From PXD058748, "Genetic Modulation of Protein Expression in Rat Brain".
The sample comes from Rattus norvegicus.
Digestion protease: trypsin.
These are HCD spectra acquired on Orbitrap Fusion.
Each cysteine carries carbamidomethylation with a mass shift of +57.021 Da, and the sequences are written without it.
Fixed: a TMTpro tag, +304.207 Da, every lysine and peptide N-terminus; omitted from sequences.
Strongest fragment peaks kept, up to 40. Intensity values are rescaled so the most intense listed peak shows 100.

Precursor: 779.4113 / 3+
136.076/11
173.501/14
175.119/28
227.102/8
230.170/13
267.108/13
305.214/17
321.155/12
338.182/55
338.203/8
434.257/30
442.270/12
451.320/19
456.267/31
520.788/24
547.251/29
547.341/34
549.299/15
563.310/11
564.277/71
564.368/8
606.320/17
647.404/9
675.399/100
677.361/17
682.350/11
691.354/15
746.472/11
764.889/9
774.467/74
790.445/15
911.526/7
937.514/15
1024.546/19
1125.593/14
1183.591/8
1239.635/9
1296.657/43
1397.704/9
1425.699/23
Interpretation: ELQVHEGNTSFLIPEYR [very strong, 99%]
Modified residues: only the fixed ones
Precursor mass error: -0.5 ppm
Intensity explained: 87%
Backbone bonds with an ion: 15 of 16
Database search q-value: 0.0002
Fragment annotation:
136.08	imm Y
175.12	y1
227.10	internal PE
267.11	internal HE
305.21	tag ion
321.16	y2-NH3
338.18	y2
434.26	b1
456.27	b5^2
520.79	b6^2
547.25	y4-NH3
547.34	b2
549.30	b7^2
564.28	y4
606.32	b8^2
647.40	a3
675.40	b3
677.36	y5
691.35	b10-H2O^2
746.47	a4
764.89	b11-H2O^2
774.47	b4
790.45	y6
911.53	b5
937.51	y7
1024.55	y8
1125.59	y9
1239.64	y10
1296.66	y11
1425.70	y12